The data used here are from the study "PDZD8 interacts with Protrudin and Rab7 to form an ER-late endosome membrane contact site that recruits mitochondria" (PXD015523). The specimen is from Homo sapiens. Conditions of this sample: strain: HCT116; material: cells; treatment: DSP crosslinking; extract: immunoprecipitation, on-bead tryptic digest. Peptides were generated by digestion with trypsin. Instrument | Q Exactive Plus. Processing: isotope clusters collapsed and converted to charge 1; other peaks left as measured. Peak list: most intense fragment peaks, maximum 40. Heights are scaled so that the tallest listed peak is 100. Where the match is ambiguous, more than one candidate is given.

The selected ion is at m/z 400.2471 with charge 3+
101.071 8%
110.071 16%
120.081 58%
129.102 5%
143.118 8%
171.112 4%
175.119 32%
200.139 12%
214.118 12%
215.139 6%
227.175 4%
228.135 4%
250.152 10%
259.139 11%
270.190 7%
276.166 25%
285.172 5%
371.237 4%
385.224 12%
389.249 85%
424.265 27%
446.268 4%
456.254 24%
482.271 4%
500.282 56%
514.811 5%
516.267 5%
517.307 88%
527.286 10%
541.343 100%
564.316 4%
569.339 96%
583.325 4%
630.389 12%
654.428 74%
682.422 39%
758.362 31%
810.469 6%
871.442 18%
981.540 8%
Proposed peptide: GLREILQITR
P(correct): 0.99
Elemental formula: C52H95N17O15
Theoretical neutral mass: 1197.7194 Da
Matched intensity: 75%
Bond coverage: 7 of 9
Neutral mass: 1197.719 Da
Stretches of unproven order: G1-L2, R3-E4
Peaks accounted for: immonium Q 101.071 | a2 143.118 | b2 171.112 | y1 175.119 | internal IT 215.139 | internal IL 227.175 | y4-H2O 2+ 250.152 | y2-NH3 259.139 | internal LR 270.190 | y2 276.166 | b5 2+ 285.172 | y3-H2O 371.237 | y3 389.249 | b4 456.254 | y4-NH3 500.282 | y8 2+ 514.811 | y4 517.307 | a5 541.343 | b5 569.339 | y5 630.389 | a6 654.428 | b6 682.422